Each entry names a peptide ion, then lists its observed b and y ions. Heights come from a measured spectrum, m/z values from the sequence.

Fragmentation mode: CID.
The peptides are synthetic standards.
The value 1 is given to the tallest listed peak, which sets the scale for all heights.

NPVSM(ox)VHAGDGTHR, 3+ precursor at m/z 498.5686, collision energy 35
> 592.267 1.000 [y11++]
> 641.802 0.333 [y12++]
> 642.295 0.296 [y6]
> 475.234 0.224 [y9++]
> 660.294 0.191 [b13++]
> 425.699 0.147 [y8++]
> 470.247 0.136 [y4]
> 548.751 0.123 [y10++]
> 311.171 0.088 [b3]
> 690.328 0.077 [y13++]
> 212.103 0.054 [b2]
> 713.333 0.053 [y7]
> 293.141 0.049 [y5++]
> 426.705 0.048 [b8++]
> 357.170 0.035 [y7++]
> 455.216 0.034 [b9++]
> 391.187 0.031 [b7++]
> 235.627 0.030 [y4++]
> 312.178 0.028 [y2]
> 413.226 0.026 [y3]
> 512.729 0.023 [b10++]
> 585.274 0.020 [y5]
> 175.119 0.019 [y1]
> 398.203 0.017 [b4]
> 644.307 0.016 [b6]
> 545.239 0.014 [b5]
> 850.391 0.011 [y8]
> 541.240 0.008 [b11++]
> 321.651 0.007 [y6++]
> 949.460 0.005 [y9]
> 207.116 0.004 [y3++]
> 781.366 0.004 [b7]
> 156.593 0.003 [y2++]
> 909.425 0.001 [b9]
> 1024.452 0.001 [b10]
> 1096.495 0.001 [y10]

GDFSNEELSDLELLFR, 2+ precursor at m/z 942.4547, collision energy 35
> 992.541 1.000 [y8]
> 1105.625 0.597 [y9]
> 1234.668 0.519 [y10]
> 905.509 0.509 [y7]
> 548.355 0.391 [y4]
> 677.398 0.339 [y5]
> 1562.722 0.294 [b14]
> 892.368 0.269 [b8]
> 435.271 0.261 [y3]
> 913.944 0.255 [y15++]
> 1449.638 0.244 [b13]
> 1336.554 0.236 [b12]
> 790.482 0.194 [y6]
> 1363.710 0.189 [y11]
> 322.187 0.183 [y2]
> 779.284 0.150 [b7]
> 1709.791 0.147 [b15]
> 1207.511 0.146 [b11]
> 856.430 0.141 [y14++]
> 979.400 0.130 [b9]
> 650.242 0.119 [b6]
> 1094.427 0.119 [b10]
> 1477.753 0.090 [y12]
> 782.896 0.053 [y13++]
> 1564.785 0.051 [y13]
> 682.359 0.050 [y11++]
> 521.199 0.044 [b5]
> 739.380 0.027 [y12++]
> 407.156 0.018 [b4]
> 553.316 0.015 [y9++]
> 320.124 0.011 [b3]
> 1711.854 0.002 [y14]

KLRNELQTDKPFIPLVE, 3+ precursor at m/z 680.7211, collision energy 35
> 947.051 1.000 [b16++]
> 662.373 0.601 [b11++]
> 897.517 0.526 [b15++]
> 792.449 0.516 [b13++]
> 956.531 0.151 [y16++]
> 882.516 0.143 [b7]
> 457.266 0.125 [y4]
> 549.799 0.080 [b9++]
> 247.129 0.065 [y2]
> 899.989 0.056 [y15++]
> 1098.590 0.047 [b9]
> 613.846 0.047 [b10++]
> 814.471 0.041 [y7]
> 570.350 0.041 [y5]
> 492.285 0.038 [b8++]
> 700.395 0.032 [y12++]
> 754.457 0.031 [b6]
> 717.418 0.030 [y6]
> 983.563 0.024 [b8]
> 942.566 0.023 [y8]
> 377.732 0.021 [b6++]
> 529.300 0.021 [y9++]
> 242.186 0.020 [b2]
> 398.287 0.012 [b3]
> 764.917 0.011 [y13++]
> 512.330 0.010 [b4]
> 1057.593 0.008 [y9]
> 321.190 0.005 [b5++]
> 1158.641 0.005 [y10]
> 1583.890 0.002 [b13]

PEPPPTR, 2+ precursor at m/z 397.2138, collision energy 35
> 284.166 1.000 [y5++]
> 567.325 0.926 [y5]
> 227.103 0.448 [b2]
> 470.272 0.106 [y4]
> 373.219 0.040 [y3]
> 175.119 0.035 [y1]
> 348.687 0.016 [y6++]
> 235.640 0.013 [y4++]
> 324.155 0.012 [b3]
> 696.367 0.010 [y6]
> 276.167 0.002 [y2]
> 518.261 0.001 [b5]

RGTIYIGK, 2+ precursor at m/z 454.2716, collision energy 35
> 704.409 1.000 [b6]
> 761.430 0.572 [b7]
> 591.325 0.537 [b5]
> 204.134 0.399 [y2]
> 317.218 0.169 [y3]
> 428.262 0.126 [b4]
> 147.113 0.074 [y1]
> 480.282 0.073 [y4]
> 751.435 0.048 [y7]
> 381.219 0.011 [b7++]
> 694.413 0.010 [y6]
> 315.178 0.008 [b3]
> 593.366 0.007 [y5]
> 376.221 0.006 [y7++]
> 352.708 0.005 [b6++]
> 296.166 0.005 [b5++]
> 214.130 0.005 [b2]
> 297.186 0.003 [y5++]

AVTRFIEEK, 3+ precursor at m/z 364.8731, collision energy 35
> 461.753 1.000 [y7++]
> 171.113 0.073 [b2]
> 511.287 0.037 [y8++]
> 405.198 0.027 [y3]
> 276.155 0.023 [y2]
> 344.711 0.011 [b6++]
> 411.229 0.009 [y6++]
> 518.282 0.007 [y4]
> 259.645 0.005 [y4++]
> 214.634 0.005 [b4++]
> 473.753 0.005 [b8++]
> 409.232 0.004 [b7++]
> 288.169 0.003 [b5++]
> 147.113 0.003 [y1]
> 272.160 0.003 [b3]
> 665.350 0.003 [y5]
> 428.262 0.002 [b4]
> 575.330 0.002 [b5]
> 333.179 0.002 [y5++]
> 203.103 0.001 [y3++]
> 688.414 0.001 [b6]
> 817.457 0.001 [b7]

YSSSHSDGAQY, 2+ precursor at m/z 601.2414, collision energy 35
> 510.704 1.000 [b10++]
> 892.343 0.281 [b9]
> 1020.402 0.245 [b10]
> 951.380 0.095 [y9]
> 310.140 0.069 [y2]
> 764.285 0.065 [b7]
> 446.675 0.063 [b9++]
> 821.306 0.056 [b8]
> 562.226 0.053 [b5]
> 251.103 0.052 [b2]
> 182.081 0.047 [y1]
> 640.257 0.045 [y6]
> 438.198 0.042 [y4]
> 649.258 0.032 [b6]
> 553.225 0.029 [y5]
> 519.710 0.028 [y10++]
> 432.678 0.025 [y8++]
> 864.348 0.022 [y8]
> 1038.412 0.021 [y10]
> 476.194 0.018 [y9++]
> 777.316 0.017 [y7]
> 411.157 0.014 [b8++]
> 381.177 0.011 [y3]
> 389.162 0.005 [y7++]
> 425.167 0.004 [b4]
> 338.135 0.003 [b3]